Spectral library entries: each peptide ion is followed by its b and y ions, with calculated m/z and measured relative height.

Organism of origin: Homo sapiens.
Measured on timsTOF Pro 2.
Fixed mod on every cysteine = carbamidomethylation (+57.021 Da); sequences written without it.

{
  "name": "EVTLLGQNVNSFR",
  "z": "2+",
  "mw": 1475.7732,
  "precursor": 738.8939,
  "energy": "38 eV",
  "msms": [[229.118, 87, "b2"], [443.250, 100, "b4"], [556.334, 60, "b5"], [736.374, 40, "y6"], [741.414, 46, "b7"], [864.432, 68, "y7"], [921.454, 89, "y8"], [1034.538, 62, "y9"], [1147.622, 49, "y10"]]
}

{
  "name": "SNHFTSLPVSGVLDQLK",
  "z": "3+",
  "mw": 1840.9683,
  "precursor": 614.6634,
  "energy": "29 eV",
  "msms": [[388.255, 37, "y3"], [528.308, 73, "y10++"], [616.366, 64, "y5"], [772.456, 100, "y7"], [787.373, 93, "b7"], [859.488, 98, "y8"], [958.557, 46, "y9"]]
}

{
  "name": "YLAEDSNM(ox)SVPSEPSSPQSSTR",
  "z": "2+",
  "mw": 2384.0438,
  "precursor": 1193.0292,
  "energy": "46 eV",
  "msms": [[450.231, 96, "y4"], [592.261, 56, "b5"], [675.342, 100, "y6"], [679.293, 44, "b6"], [940.372, 58, "b8"], [946.459, 64, "y9"], [1027.404, 34, "b9"], [1126.472, 56, "b10"], [1223.525, 51, "b11"], [1259.586, 59, "y12"], [1439.599, 29, "b13"]]
}

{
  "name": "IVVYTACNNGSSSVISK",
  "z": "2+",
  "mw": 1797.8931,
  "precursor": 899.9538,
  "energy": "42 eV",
  "msms": [[312.228, 51, "b3"], [347.229, 99, "y3"], [446.297, 100, "y4"], [475.292, 70, "b4"], [533.329, 39, "y5"], [576.339, 56, "b5"], [620.361, 6, "y6"], [647.376, 38, "b6"], [707.393, 76, "y7"], [764.415, 79, "y8"], [807.407, 30, "b7"], [878.458, 35, "y9"], [992.501, 52, "y10"], [1035.493, 95, "b9"], [1152.531, 46, "y11"], [1223.568, 67, "y12"], [1324.616, 35, "y13"]]
}

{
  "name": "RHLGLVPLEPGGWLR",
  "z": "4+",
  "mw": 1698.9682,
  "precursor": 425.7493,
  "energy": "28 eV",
  "msms": [[464.256, 100, "y8++"], [508.306, 60, "b9++"], [577.357, 66, "b5"], [588.325, 65, "y5"], [676.425, 82, "b6"], [685.378, 46, "y6"]]
}

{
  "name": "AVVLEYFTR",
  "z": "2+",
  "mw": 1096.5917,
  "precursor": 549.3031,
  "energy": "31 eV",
  "msms": [[270.181, 34, "b3"], [423.235, 52, "y3"], [586.298, 53, "y4"], [715.341, 100, "y5"], [828.425, 59, "y6"], [927.493, 55, "y7"], [1026.562, 39, "y8"]]
}

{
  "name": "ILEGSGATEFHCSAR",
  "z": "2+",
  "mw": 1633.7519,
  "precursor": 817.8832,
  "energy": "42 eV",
  "msms": [[630.278, 46, "y5"], [777.346, 37, "y6"], [906.389, 100, "y7"], [1005.489, 65, "b10"], [1007.436, 19, "y8"], [1078.474, 91, "y9"], [1135.495, 83, "y10"], [1279.548, 94, "y12"], [1408.591, 77, "y13"]]
}

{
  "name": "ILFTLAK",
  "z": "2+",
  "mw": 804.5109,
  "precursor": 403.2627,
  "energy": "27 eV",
  "msms": [[218.150, 8, "y2"], [227.175, 68, "b2"], [331.234, 48, "y3"], [432.282, 58, "y4"], [579.350, 96, "y5"], [692.434, 100, "y6"]]
}

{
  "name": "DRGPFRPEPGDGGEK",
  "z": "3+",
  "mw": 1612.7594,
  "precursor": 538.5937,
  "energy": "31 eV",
  "msms": [[365.193, 100, "b6++"], [390.198, 59, "y4"], [505.225, 64, "y5"], [562.247, 48, "y6"], [594.786, 73, "y11++"], [612.791, 61, "b11++"], [641.302, 52, "b12++"], [659.299, 39, "y7"], [669.813, 60, "b13++"], [671.823, 59, "y13++"], [734.334, 87, "b14++"], [788.342, 56, "y8"]]
}

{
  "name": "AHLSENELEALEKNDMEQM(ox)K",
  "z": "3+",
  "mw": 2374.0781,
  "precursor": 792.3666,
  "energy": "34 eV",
  "msms": [[322.187, 100, "b3"], [422.207, 69, "y3"], [447.719, 93, "b8++"], [520.231, 61, "y8++"], [538.262, 65, "b5"], [682.290, 47, "y5"], [781.348, 59, "b7"], [894.432, 71, "b8"], [983.940, 54, "y16++"], [1027.456, 63, "y17++"], [1039.455, 55, "y8"], [1083.998, 30, "y18++"], [1168.497, 27, "y9"]]
}

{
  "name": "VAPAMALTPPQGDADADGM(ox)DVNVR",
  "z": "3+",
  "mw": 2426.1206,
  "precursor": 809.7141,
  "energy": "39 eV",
  "msms": [[268.166, 26, "b3"], [375.184, 19, "y6++"], [470.243, 15, "b5"], [541.280, 24, "b6"], [654.364, 16, "b7"], [749.361, 22, "y6"], [755.412, 18, "b8"], [788.339, 24, "y15++"], [806.383, 31, "y7"], [836.865, 100, "y16++"], [852.465, 19, "b9"], [887.389, 22, "y17++"], [921.409, 25, "y8"], [992.447, 32, "y9"], [1107.474, 16, "y10"], [1249.625, 17, "b13"], [1350.559, 11, "y13"]]
}

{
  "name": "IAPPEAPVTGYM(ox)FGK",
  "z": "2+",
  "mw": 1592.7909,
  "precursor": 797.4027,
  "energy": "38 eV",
  "msms": [[282.181, 55, "b3"], [351.203, 32, "y3"], [498.238, 47, "y4"], [508.277, 99, "b5"], [579.314, 100, "b6"], [661.301, 38, "y5"], [718.323, 47, "y6"], [775.435, 37, "b8"], [819.371, 52, "y7"], [876.483, 44, "b9"], [918.439, 24, "y8"], [933.504, 22, "b10"], [1015.492, 89, "y9"], [1086.529, 47, "y10"], [1215.571, 44, "y11"], [1312.624, 78, "y12"], [1409.677, 20, "y13"]]
}

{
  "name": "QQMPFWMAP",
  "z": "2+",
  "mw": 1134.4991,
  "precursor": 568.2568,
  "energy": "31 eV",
  "msms": [[257.124, 89, "b2"], [388.165, 60, "b3"], [632.286, 21, "b5"], [818.365, 85, "b6"], [949.406, 100, "b7"], [1020.443, 72, "b8"]]
}

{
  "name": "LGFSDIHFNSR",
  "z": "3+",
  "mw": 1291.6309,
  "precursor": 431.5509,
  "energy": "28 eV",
  "msms": [[330.664, 59, "y5++"], [376.194, 41, "y3"], [387.206, 64, "y6++"], [405.213, 34, "b4"], [444.720, 14, "y7++"], [488.236, 100, "y8++"], [523.262, 59, "y4"], [590.281, 67, "y10++"], [633.324, 48, "b6"], [660.321, 62, "y5"], [773.405, 49, "y6"], [888.432, 90, "y7"], [975.464, 48, "y8"]]
}